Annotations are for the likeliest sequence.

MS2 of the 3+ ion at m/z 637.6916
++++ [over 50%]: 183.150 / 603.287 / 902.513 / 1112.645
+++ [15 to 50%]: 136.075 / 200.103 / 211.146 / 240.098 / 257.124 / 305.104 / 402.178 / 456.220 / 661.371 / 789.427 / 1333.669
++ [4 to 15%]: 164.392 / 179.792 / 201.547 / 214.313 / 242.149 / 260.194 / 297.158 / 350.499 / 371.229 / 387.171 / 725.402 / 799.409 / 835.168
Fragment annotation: 260.194 = y_2+; 661.371 = y_5+; 789.427 = y_6+; 902.513 = y_7+; 1112.645 = y_9+; 200.103 = b_2+; 456.220 = b_4+; 603.287 = b_5+; 799.409 = b_7+; 371.229 = y_3-NH3+; 183.150 = internal-PI-CO; 211.146 = internal-PI; 242.149 = internal-LQ; 257.124 = internal-QQ; 402.178 = internal-LQC[Carbamidomethyl]; 725.402 = internal-PILQC[Carbamidomethyl]L
Top hit: AQQQFPVPILQC[Carbamidomethyl]LQIK, 0.99
PTMs: carbamidomethylation on C12
Molecular formula: C87H143N23O23S
Precursor mass error: +4.3 ppm
Backbone bonds with an ion: 8 of 15
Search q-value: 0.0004
Protein match: Replication protein A subunit (SMACR_03113, A0A8S9A2D6)
Protein's organism: Sordaria macrospora

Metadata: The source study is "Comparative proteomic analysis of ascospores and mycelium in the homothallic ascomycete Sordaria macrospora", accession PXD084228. The analysed material came from Sordaria macrospora. Mycelium (liquid SWG, 4 days) or ascospores (solid SWG, 9-12 days) ground in liquid nitrogen, lysed; 12% SDS-PAGE lanes cut into 6 slices, in-gel digestion, C18 STAGE tips; nanoLC C18 on Q Exactive HF, data-dependent top-10 HCD. Sample details: genotype: wild type; medium: SWG medium. Cleaved with trypsin. Instrument used: Q Exactive HF. Fragmentation used: HCD.